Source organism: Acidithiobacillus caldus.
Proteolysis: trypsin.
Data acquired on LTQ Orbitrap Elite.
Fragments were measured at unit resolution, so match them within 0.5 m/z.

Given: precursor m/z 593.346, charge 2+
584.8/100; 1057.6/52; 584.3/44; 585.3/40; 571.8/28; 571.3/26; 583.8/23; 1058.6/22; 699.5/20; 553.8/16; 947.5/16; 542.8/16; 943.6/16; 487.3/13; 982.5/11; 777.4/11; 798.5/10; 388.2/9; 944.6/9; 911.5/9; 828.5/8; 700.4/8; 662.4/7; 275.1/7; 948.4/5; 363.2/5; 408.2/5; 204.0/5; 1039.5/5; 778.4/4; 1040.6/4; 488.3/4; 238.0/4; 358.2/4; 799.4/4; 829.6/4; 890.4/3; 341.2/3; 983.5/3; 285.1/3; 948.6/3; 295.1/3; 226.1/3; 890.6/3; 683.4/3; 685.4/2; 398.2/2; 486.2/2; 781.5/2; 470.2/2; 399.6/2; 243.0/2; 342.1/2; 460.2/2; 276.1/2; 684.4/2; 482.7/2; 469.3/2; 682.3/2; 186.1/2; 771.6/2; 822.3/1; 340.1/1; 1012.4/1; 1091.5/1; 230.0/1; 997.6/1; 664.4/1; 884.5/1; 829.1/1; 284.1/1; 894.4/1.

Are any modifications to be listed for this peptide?
Modifications to report: none.

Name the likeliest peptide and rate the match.
KNDEVIVLAGK
Confidence: secure, 99%
Competing matches: none close

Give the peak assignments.
y2+	204.0
y3+	275.1
y4+	388.2
y7+	699.5
y8+	828.5
y9+	943.6
y10+	1057.6
b3+	358.2
b7+	798.5
b8+	911.5
b9+	982.5
b2-NH3+	226.1
b3-NH3+	341.2
b7-NH3+	781.5
y5+ or b4+	487.3
parent-H2O++	584.8
y7+ M+1	700.4
b7+ M+1	799.4
y9+ M+1	944.6
b9+ M+1	983.5
y10+ M+1	1058.6

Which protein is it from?
Large ribosomal subunit protein uL24 (rplX, A0A1E7YQM7), residues 6 to 16.

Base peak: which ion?
m/z 584.8 = parent-H2O++; the whole peptide after loss of water.